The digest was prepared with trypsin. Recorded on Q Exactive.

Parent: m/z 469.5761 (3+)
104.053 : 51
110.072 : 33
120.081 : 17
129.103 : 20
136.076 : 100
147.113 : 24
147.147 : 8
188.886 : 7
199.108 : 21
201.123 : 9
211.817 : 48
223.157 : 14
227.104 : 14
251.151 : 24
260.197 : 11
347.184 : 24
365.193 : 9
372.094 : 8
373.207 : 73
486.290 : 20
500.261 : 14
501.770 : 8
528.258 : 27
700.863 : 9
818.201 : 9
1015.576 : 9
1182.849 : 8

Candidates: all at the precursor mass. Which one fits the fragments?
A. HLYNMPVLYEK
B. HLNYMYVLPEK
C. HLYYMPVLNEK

B, that is, HLNYMYVLPEK. Matched b and y fragment ions: 3 for A, 6 for B and 2 for C.

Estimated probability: 0.99
Identified fragments:
* 147.113 = y1
* 373.207 = y3
* 486.290 = y4
* 251.151 = b2
* 365.193 = b3
* 528.258 = b4
* 129.103 = y1-H2O
* 347.184 = b3-H2O
* 223.157 = a2
* 500.261 = a4
* 199.108 = PE-CO internal
* 227.104 = PE internal
* 104.053 = Imm-M
* 110.072 = Imm-H
* 136.076 = Imm-Y